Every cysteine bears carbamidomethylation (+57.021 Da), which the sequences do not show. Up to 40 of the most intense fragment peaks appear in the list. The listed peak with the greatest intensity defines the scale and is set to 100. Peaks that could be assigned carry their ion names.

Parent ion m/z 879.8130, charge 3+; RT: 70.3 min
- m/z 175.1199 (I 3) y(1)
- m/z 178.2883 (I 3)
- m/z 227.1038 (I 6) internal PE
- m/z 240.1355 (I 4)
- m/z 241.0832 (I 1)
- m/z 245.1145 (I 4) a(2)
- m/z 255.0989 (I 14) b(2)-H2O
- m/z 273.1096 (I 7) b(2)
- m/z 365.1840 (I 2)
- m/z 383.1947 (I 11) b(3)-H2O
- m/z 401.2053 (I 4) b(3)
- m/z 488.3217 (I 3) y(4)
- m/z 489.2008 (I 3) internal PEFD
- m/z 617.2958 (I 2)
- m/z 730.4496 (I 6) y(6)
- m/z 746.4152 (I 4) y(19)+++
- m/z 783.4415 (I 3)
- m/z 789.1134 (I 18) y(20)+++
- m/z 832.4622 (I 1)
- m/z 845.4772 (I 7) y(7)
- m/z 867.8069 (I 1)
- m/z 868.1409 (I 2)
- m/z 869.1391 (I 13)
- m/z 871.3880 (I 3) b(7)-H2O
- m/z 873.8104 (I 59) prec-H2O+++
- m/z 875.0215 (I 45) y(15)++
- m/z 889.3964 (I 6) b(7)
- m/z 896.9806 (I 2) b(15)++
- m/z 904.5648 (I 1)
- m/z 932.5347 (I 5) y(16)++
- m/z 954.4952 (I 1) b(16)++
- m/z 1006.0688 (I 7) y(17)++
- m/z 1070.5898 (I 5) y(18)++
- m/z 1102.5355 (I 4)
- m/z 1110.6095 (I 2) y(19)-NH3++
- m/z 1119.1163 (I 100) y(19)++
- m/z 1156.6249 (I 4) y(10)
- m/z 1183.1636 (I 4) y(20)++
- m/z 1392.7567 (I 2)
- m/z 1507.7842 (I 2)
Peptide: E(me)EKPEFDPILLRPVDDLELTVR
Assignment confidence: 45%
Other contenders: EE(me)KPEFDPILLRPVDDLELTVR (45%)
Localization is not certain.
Protein's organism: Escherichia coli

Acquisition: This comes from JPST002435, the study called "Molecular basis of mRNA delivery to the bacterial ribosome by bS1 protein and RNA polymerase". The sample analysed here came from Escherichia coli. Conditions of this sample: fraction: peptide SEC fraction 7. The proteins had been digested by trypsin. Measured on Orbitrap Fusion Lumos (HCD).